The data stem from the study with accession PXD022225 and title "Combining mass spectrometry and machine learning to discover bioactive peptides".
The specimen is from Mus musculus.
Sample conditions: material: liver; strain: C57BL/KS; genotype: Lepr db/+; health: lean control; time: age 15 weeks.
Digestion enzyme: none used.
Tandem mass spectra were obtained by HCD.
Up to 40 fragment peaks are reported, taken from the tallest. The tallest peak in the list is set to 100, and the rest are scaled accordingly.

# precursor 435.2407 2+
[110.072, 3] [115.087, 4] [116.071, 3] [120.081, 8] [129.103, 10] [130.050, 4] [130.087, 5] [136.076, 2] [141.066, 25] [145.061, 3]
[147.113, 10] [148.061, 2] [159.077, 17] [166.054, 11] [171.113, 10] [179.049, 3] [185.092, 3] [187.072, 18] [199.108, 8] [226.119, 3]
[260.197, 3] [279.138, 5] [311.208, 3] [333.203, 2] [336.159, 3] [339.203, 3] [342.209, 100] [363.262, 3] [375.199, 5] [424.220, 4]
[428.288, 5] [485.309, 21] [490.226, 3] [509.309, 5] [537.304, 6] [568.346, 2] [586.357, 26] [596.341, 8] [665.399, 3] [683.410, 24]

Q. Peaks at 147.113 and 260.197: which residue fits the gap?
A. The observed gap, 113.084, agrees with the residue mass of leucine or isoleucine (L/I), 113.084.

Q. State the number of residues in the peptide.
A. 9 amino acid residues.

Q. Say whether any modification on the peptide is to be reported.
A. None.

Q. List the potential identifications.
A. ADPTGPALK - almost certain, 99%

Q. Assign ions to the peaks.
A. {"y7++": 342.21, "y6": 586.36, "y7": 683.41, "y5": 485.31, "b2": 187.07, "a2": 159.08, "y1": 147.11, "int. PT-CO": 171.11, "y1-H2O": 129.10, "int. PT": 199.11, "int. PTGPAL": 537.30, "y1-NH3": 130.09, "y4": 428.29, "int. PTGPA": 424.22, "y2": 260.20, "int. GPA": 226.12, "y7-H2O": 665.40, "int. GPAL": 339.20, "y7-H2O++": 333.20, "y6-H2O": 568.35}

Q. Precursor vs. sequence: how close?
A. We calculate m/z 435.2400, so the error is +1.6 ppm.

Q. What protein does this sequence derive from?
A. Septin-9 (Septin9, Q80UG5), residues 20 to 28.

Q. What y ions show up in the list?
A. y1, y2, y4, y5, y6 and y7.

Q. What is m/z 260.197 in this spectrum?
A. The identity of the m/z 260.197 peak is y2: the last 2 residues (LK), charge 1+.